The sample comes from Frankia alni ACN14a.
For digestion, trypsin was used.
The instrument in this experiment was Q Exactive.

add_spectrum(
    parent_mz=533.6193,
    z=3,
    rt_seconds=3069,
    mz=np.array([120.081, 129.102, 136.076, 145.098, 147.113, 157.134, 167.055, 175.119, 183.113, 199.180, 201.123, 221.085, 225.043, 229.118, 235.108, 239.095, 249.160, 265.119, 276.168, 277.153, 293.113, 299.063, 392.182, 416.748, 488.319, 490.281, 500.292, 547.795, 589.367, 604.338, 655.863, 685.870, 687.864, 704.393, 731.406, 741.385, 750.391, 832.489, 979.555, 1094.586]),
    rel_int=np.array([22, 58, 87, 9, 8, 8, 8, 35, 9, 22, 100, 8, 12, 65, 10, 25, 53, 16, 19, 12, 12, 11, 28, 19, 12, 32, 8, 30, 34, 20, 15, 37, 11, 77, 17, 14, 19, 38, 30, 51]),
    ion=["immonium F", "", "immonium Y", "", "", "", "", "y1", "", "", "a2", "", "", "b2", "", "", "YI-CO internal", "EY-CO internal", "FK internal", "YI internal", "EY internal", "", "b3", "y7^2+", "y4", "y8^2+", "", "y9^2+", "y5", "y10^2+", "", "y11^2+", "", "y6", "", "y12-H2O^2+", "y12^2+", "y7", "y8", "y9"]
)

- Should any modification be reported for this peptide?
  No modifications to list.

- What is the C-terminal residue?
  Residue: arginine (R).

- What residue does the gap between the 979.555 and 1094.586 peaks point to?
  The separation is 115.031, consistent with aspartate (D) at residue mass 115.027.

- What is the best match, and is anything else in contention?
  #1 VEYIDFKDTSLLR 99%

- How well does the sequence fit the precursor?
  Since the calculated m/z is 533.6190, the error works out to +0.6 ppm.

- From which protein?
  Small ribosomal subunit protein bS18B (rpsR2, Q0RAR6), residues 16 to 28.

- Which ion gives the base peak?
  The signal at m/z 201.123 corresponds to a2, namely the first 2 residues (VE), charge 1+, minus CO.

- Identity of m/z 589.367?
  m/z 589.367 is due to y5, that is, the last 5 residues (TSLLR), charge 1+.